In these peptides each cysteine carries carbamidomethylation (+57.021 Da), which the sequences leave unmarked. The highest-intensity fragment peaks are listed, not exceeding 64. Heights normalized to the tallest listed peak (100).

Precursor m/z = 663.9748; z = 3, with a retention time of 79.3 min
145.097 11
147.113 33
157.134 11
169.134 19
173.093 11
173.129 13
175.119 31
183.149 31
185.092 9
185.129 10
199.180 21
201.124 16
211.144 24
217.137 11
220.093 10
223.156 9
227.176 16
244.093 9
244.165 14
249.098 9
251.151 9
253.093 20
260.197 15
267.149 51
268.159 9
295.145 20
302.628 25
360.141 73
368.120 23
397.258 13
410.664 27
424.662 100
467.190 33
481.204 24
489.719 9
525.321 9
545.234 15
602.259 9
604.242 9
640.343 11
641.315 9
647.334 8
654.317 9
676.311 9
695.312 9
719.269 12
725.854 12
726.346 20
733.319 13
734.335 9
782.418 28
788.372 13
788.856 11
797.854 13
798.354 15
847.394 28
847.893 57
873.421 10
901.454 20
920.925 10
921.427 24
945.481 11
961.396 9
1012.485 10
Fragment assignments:
147.113  y1 +K
260.197  y2 +I
397.258  y3 +H
640.343  y5 +DQ
901.454  y7 +NF
253.093  b2 +HD
368.120  b3 +D
467.190  b4 +V
604.242  b5 +H
302.628  b5++
719.269  b6 +D
360.141  b6++
424.662  b7++ +E
961.396  b8 +L
481.204  b8++
545.234  b9++ +Q
602.259  b10++ +N
1012.485  y8-NH3
Putative peptide: HDDVHDELQNFDQHIK
Confidence: 0.99
Modified residues: none; Formula: C85H124N26O30; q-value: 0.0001; Protein match: Spectrin beta chain (unc-70, E0AHA7); Taxon: Caenorhabditis elegans; Neutral mass: 1988.903 Da; Order not shown by the fragments: H1-D2, D12-Q13

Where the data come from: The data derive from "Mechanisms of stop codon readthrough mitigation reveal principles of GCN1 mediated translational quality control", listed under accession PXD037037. The study covers Caenorhabditis elegans and Homo sapiens. Proteins were cut into peptides with trypsin. MS2 spectra: HCD, acquired on Q Exactive HF.